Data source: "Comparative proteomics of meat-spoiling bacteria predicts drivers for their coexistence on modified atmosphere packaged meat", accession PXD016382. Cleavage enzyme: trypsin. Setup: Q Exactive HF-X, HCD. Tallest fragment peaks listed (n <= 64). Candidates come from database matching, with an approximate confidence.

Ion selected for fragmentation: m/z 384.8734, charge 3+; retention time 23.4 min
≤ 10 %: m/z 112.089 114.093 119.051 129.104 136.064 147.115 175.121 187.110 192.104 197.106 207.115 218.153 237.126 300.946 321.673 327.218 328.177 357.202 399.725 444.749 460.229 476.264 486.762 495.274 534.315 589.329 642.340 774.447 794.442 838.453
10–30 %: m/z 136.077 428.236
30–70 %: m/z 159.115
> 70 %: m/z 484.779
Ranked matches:
  YTNGKLEEAK | 0.90
PTMs: none
Molecular formula: C50H81N13O18
Theoretical neutral mass: 1151.5823 Da
Mass error: +14.0 ppm
Share of listed intensity explained: 14%
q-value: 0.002
From protein: Lipoprotein (RAK27_10515, A0AAW9K2Y8)
Position in protein: 92-101
Protein's organism: Carnobacterium maltaromaticum
Order not shown by the fragments: G4-K5, L6-E8
Fragment assignments: 129.104 y1-H2O, 136.077 imm(Y), 147.115 y1, 218.153 y2, 237.126 a2, 444.749 y8++, 486.762 y9-NH3++, 495.274 y9++, 589.329 y5, 774.447 y7